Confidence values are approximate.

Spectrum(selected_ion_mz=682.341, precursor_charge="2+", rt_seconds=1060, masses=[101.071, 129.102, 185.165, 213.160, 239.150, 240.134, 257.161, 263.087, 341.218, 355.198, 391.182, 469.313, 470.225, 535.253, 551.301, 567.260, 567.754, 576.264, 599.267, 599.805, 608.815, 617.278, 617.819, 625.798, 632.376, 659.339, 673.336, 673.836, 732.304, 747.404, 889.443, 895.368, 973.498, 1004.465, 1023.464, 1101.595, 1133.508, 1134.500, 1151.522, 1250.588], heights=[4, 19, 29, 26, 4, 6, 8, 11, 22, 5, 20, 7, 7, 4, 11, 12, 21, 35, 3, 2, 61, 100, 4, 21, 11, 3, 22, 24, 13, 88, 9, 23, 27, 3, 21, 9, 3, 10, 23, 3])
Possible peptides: {"IVQKYDPEKDE": 0.99}
Mods: none; Chemical formula: C60H94N14O22; Calculated monoisotopic mass: 1362.6667 Da; Share of listed intensity explained: 93%; Cleavages seen: 9 of 10; Observed mass: 1362.667 Da; Residues the ladder does not order: P7-E8
Assigned peaks:
617.278: y5
747.404: b6
608.815: b10(2+)
576.264: y9(2+)
185.165: a2
973.498: b8
213.160: b2
673.836: precursor-H2O(2+) M+1
895.368: y7
1151.522: y9
341.218: b3
673.336: precursor-H2O(2+)
1023.464: y8
625.798: y10(2+)
567.754: y9-NH3(2+)
391.182: y3
732.304: y6
567.260: y9-H2O(2+)
551.301: b9(2+)
263.087: y2
632.376: b5
1134.500: y9-NH3
1101.595: b9
257.161: internal QK
469.313: b4
470.225: internal DPEK
355.198: internal PEK
535.253: internal QKYD
101.071: immonium Q
599.267: y5-H2O
1133.508: y9-H2O
1250.588: y10
599.805: b10-H2O(2+)

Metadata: Recorded for this sample: run type: standard. Fragmentation | HCD. Sample: chemically synthesised peptides.